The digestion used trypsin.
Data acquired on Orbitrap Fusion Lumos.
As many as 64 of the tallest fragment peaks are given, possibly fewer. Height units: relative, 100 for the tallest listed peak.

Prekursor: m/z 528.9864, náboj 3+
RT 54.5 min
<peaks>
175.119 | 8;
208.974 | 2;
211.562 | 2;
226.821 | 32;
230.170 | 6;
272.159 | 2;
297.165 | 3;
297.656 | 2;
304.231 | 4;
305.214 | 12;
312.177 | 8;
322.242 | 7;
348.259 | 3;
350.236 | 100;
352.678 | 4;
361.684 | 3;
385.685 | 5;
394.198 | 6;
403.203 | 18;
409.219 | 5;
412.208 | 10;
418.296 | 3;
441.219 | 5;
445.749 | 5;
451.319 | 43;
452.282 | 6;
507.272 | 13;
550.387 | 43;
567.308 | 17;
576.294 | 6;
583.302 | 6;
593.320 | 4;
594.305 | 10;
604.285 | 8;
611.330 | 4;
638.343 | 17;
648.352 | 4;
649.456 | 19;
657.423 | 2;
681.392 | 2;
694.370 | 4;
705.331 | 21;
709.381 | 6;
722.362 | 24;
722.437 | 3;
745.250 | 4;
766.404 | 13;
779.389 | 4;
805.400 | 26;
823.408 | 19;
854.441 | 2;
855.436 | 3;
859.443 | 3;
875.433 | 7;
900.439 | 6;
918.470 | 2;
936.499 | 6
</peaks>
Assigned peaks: y1 +K(+304.21) 451.32 | y2 +V 550.39 | y3 +V 649.46 | b2 +(+304.21)-SD 507.27 | b3 +S 594.31 | b4 +Q 722.36 | b5 +T 823.41 | b6 +L 936.50 | b3-H2O 576.29 | b4-NH3 705.33 | b5-H2O 805.40 | a4 694.37 | cleaved tag 305.21
Peptide: (+304.21)-SDSQTLVVK(+304.21)
Certainty: almost certain, 99%
Modifications: a TMTpro tag on the N-terminus and a TMTpro tag on K9
Monoisotopic mass: 1583.9380 Da
Mass error: -0.4 ppm
Intensity explained: 40%
Measured neutral mass: 1583.937 Da